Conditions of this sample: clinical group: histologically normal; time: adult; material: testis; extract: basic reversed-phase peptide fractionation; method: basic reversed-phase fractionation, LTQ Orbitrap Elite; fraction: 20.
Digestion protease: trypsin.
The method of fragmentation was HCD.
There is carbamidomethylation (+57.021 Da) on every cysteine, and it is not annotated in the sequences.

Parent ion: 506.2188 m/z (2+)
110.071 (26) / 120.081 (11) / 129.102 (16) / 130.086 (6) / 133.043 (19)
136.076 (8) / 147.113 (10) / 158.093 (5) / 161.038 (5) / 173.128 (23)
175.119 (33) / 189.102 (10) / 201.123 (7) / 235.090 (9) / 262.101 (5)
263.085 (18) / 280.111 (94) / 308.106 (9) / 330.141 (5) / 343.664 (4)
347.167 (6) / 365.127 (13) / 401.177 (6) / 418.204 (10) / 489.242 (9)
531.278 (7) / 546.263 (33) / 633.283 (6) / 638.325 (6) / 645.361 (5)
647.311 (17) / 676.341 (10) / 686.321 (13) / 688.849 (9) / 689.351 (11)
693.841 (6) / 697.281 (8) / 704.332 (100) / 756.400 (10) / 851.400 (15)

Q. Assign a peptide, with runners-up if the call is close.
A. CFGTGAAGN(+0.98)R (prob. 0.99)

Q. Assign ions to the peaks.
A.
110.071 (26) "none" / 120.081 (11) "immonium F" / 129.102 (16) "none" / 130.086 (6) "none" / 133.043 (19) "a1"
136.076 (8) "none" / 147.113 (10) "none" / 158.093 (5) "y1-NH3" / 161.038 (5) "none" / 173.128 (23) "none"
175.119 (33) "y1" / 189.102 (10) "none" / 201.123 (7) "none" / 235.090 (9) "none" / 262.101 (5) "none"
263.085 (18) "none" / 280.111 (94) "a2" / 308.106 (9) "b2" / 330.141 (5) "y3-NH3" / 343.664 (4) "y8-H2O 2+"
347.167 (6) "y3" / 365.127 (13) "b3" / 401.177 (6) "y4-NH3" / 418.204 (10) "y4" / 489.242 (9) "y5"
531.278 (7) "none" / 546.263 (33) "y6" / 633.283 (6) "none" / 638.325 (6) "none" / 645.361 (5) "none"
647.311 (17) "y7" / 676.341 (10) "none" / 686.321 (13) "y8-H2O" / 688.849 (9) "none" / 689.351 (11) "none"
693.841 (6) "none" / 697.281 (8) "none" / 704.332 (100) "y8" / 756.400 (10) "none" / 851.400 (15) "y9"

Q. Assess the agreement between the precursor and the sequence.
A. The mass error is -0.9 ppm, as the calculated m/z is 506.2193.

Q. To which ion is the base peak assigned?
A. m/z 704.332, ion y8, the last 8 residues (GTGAAGNR), charge 1+.

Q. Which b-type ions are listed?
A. b2 and b3.